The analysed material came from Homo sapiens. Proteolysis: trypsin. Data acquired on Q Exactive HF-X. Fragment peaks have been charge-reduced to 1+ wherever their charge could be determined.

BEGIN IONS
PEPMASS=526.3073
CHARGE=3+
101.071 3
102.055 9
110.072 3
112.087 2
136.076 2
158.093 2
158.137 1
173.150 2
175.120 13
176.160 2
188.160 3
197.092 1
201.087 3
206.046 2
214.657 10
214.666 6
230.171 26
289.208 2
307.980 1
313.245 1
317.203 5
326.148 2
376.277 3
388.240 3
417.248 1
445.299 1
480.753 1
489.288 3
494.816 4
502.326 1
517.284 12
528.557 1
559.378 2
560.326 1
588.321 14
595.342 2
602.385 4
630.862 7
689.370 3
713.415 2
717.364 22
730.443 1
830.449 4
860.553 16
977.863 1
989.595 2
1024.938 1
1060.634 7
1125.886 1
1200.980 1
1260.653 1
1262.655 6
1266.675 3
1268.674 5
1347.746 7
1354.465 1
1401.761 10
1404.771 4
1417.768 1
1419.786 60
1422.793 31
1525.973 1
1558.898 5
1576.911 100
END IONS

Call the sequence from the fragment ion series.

With a charge of 3+, the precursor at m/z 526.3073 amounts to 1575.900 Da as a neutral molecule.

y ladder (C-terminus first), start = water + proton (19.018):
y1 175.120: +156.102 = R
y? 860.553: +685.433 = a gap of unknown composition
y? 989.595: +129.042 = E
y? 1060.634: +71.039 = A
From the last y ion to the whole peptide (MH+): 516.27 = possibly T + W, after taking off the terminal +229.16

Reading the b ions from the N-terminus, with a proton (1.007) as the start:
b1 317.203: +316.196 = S with the terminal +229.16
b2 388.240: +71.037 = A
b3 517.284: +129.044 = E
b4 588.321: +71.037 = A
b5 717.364: +129.043 = E
b6 830.449: +113.085 = L/I

Between the cleavages of b 830.449 and y 175.120, by the precursor mass: 572.35 = a gap of unknown composition

So far the sequence reads [TMT6plex]-SAEAEL<572.35>R, with masses in place of the unread parts. Each L may be isoleucine.

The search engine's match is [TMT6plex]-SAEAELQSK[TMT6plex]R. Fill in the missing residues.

- QSK[TMT6plex]: calculated 572.349, observed 572.35
Its calculated mass is 1575.899 Da, and the precursor gives 1575.900.

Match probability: 0.99
Fragment annotation:
mz,ion
101.071,Q immonium
102.055,E immonium
112.087,R-NH3 immonium
158.093,y1-NH3
175.120,y1
230.171,cleaved tag
289.208,a1
317.203,b1
388.240,b2
489.288,a3
517.284,b3
560.326,a4
588.321,b4
595.342,y8^2
602.385,y3-NH3
630.862,y9^2
689.370,a5
717.364,b5
730.443,y4-NH3
830.449,b6
860.553,y5
989.595,y6
1060.634,y7
1576.911,precursor